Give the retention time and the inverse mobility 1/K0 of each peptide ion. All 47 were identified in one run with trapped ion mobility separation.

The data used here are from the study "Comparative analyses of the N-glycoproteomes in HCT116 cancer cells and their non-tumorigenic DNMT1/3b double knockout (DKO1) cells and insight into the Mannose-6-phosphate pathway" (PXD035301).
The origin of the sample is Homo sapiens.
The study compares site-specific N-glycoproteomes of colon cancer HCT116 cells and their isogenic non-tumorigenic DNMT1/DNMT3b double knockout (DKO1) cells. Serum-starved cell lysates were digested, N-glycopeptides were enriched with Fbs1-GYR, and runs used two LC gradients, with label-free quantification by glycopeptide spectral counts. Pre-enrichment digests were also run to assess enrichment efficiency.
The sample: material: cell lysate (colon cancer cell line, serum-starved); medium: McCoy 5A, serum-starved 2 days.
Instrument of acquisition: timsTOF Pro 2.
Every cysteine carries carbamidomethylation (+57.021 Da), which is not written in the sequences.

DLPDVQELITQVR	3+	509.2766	46.8	0.830
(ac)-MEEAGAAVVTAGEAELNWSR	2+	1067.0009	50.5	1.370
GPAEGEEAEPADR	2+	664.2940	8.9	0.936
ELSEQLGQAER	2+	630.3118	16.7	0.926
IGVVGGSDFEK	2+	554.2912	21.8	0.928
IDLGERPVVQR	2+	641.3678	18.9	0.976
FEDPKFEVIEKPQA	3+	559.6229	27.9	0.900
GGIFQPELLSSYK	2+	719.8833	38.5	1.037
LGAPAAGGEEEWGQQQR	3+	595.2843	21.3	0.864
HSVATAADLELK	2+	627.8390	18.8	0.966
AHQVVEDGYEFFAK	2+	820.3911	28.1	1.077
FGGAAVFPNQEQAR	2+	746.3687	23.8	1.005
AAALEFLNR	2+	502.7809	29.0	0.840
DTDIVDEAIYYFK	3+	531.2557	49.5	0.840
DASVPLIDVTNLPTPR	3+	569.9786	44.2	0.870
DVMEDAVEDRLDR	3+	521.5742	27.2	0.809
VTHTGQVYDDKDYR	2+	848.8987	9.0	1.067
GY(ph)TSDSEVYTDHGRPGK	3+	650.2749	14.7	0.858
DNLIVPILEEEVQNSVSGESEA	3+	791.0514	51.7	0.904
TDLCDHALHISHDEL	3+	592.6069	24.9	0.826
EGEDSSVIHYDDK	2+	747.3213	14.8	1.002
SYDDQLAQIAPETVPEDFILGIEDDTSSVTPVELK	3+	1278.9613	52.1	1.256
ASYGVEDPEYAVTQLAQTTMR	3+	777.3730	44.7	1.046
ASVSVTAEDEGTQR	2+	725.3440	13.2	0.991
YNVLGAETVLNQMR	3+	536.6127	38.6	0.873
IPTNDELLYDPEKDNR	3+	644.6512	26.3	0.914
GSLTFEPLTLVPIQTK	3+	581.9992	48.4	0.888
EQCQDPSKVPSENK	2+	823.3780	7.5	1.012
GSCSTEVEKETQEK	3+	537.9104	5.8	0.825
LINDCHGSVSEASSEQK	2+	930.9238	11.2	1.134
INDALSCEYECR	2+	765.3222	20.1	0.995
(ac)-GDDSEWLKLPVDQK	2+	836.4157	39.5	1.071
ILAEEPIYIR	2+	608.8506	31.2	0.950
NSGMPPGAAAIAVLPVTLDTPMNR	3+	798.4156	49.4	1.119
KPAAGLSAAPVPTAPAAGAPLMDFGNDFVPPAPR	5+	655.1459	48.9	0.986
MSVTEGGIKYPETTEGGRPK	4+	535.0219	18.6	0.866
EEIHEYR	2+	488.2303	5.9	0.841
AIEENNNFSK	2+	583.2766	10.9	0.900
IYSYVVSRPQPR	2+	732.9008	17.6	1.064
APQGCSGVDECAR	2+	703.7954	8.7	0.968
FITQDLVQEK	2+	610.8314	26.6	0.962
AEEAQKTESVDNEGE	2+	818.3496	8.9	1.013
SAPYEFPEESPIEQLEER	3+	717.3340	40.8	0.898
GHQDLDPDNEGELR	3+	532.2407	15.2	0.790
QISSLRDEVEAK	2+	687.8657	15.9	1.006
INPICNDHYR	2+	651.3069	13.0	0.962
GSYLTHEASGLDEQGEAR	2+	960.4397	18.2	1.151